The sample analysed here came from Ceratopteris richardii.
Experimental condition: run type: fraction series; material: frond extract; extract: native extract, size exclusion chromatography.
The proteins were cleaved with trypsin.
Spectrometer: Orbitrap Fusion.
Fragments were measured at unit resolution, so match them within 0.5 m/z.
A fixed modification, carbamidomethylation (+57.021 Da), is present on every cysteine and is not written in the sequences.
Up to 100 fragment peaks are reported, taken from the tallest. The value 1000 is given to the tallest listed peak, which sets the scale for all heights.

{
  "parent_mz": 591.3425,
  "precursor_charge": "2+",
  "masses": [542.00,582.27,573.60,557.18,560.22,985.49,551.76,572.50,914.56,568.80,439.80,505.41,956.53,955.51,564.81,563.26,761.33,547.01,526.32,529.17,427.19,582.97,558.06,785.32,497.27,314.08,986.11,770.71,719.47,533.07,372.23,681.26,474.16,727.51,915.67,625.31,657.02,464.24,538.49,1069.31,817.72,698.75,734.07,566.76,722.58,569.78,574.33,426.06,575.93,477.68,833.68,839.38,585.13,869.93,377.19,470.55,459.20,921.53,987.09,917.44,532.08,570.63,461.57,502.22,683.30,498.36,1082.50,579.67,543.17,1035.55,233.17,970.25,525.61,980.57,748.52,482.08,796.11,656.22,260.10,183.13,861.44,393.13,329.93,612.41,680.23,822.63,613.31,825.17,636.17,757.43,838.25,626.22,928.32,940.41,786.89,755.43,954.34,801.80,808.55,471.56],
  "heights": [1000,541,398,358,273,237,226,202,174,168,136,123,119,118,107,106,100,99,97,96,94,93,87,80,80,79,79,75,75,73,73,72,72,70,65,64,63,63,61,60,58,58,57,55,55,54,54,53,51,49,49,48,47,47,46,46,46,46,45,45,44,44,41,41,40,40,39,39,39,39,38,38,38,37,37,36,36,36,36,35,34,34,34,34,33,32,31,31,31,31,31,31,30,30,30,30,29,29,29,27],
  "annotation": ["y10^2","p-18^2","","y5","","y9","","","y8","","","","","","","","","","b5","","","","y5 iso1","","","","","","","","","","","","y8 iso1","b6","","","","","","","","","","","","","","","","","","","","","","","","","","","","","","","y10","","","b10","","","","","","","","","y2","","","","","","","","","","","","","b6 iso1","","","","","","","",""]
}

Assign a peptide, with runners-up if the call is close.
VPAEEVPSLLK
Confidence: very strong

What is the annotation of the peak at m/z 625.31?
Ion: b6. m/z: 625.31. Corresponds to the first 6 residues (VPAEEV), charge 1+.

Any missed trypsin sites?
None were missed.